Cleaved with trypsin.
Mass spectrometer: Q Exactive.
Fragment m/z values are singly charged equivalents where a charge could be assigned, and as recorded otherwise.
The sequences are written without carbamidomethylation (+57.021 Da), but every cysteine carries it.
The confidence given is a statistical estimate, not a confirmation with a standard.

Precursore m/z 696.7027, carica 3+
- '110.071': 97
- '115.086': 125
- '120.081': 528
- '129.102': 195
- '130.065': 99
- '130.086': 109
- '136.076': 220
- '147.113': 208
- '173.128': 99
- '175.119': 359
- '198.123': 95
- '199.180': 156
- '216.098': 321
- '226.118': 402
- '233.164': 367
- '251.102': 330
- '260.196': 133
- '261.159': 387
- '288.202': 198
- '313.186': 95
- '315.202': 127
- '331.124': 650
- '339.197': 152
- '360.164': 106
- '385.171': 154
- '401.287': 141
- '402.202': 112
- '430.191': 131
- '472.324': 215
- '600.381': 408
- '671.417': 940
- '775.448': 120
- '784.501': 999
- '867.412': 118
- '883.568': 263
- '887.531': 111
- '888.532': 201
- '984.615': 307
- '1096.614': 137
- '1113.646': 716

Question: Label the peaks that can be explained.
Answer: 175.119: y1 +R; 288.202: y2 +I; 401.287: y3 +L; 472.324: y4 +A; 600.381: y5 +Q; 671.417: y6 +A; 784.501: y7 +L; 883.568: y8 +V; 984.615: y9 +T; 216.098: b2 +TN; 331.124: b3 +D; 430.191: b4 +V; 313.186: int LAQ

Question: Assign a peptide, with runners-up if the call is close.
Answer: TNDVAGDGTTTATVLAQALIR
Certainty: 99%
Other possibilities: none close

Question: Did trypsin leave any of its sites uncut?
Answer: No, none.

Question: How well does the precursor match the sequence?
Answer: The mass error is +0.2 ppm, as the calculated m/z is 696.7026.

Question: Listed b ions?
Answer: b2, b3 and b4.